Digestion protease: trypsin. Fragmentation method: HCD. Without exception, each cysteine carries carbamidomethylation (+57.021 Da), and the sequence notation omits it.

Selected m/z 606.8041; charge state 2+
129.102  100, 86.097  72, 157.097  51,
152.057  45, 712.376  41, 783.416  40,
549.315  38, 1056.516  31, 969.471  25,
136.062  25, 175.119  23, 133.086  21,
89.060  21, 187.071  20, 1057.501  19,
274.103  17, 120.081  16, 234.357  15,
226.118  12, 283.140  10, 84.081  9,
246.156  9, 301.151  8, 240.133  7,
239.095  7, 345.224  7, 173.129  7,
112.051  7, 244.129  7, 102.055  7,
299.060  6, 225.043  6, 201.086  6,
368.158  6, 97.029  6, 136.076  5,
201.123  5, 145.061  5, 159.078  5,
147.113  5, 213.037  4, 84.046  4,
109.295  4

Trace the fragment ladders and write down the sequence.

The neutral mass of the precursor (m/z 606.8041, 2+) is 1211.594 Da.

y series, reading in from the C-terminus, initial value water plus a proton (19.018):
y1 175.119: +156.101 = R
y2 246.156: +71.037 = A
y3 345.224: +99.068 = V
y5 549.315: +204.091 = maybe F + G; order not shown
y6 712.376: +163.061 = Y
y7 783.416: +71.040 = A
y9 969.471: +186.055 = maybe A + D, or E + G; order not shown
y10 1056.516: +87.045 = S
What is left from the last y ion to MH+: 156.08 = maybe R, or G + V; order not shown

b ladder, starting at 1.007 for a proton, read from the N-terminus:
b? 157.097: +156.090 = maybe R, or G + V; order not shown
b? 244.129: +87.032 = S
b? 301.151: +57.022 = G

Across the two ladders, b 301.151 to the complement of y 783.416: 129.04 = E

These singly charged ions give only part of the sequence: <156.090>SGEAY<204.091>VAR.

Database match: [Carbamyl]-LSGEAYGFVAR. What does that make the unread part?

156.090 Da is [Carbamyl]-L, whose residues add up to 156.090.
204.091 Da is GF, whose residues add up to 204.090.
Whole peptide: calculated 1211.593 Da, measured 1211.594.

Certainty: 0.99
Ions assigned:
- 129.10: a1
- 86.10: Imm-L/I
- 157.10: b1
- 712.38: y6
- 783.42: y7
- 549.32: y5
- 1056.52: y10
- 969.47: y9
- 175.12: y1
- 187.07: int(GE)
- 274.10: int(SGE)
- 120.08: Imm-F
- 226.12: b2-H2O
- 283.14: b3-H2O
- 246.16: y2
- 301.15: b3
- 345.22: y3
- 244.13: b2
- 102.06: Imm-E
- 201.09: int(EA)
- 368.16: int(YGF)
- 136.08: Imm-Y
- 145.06: int(SG)
- 159.08: int(GE-CO)
- 84.05: Imm-E-H2O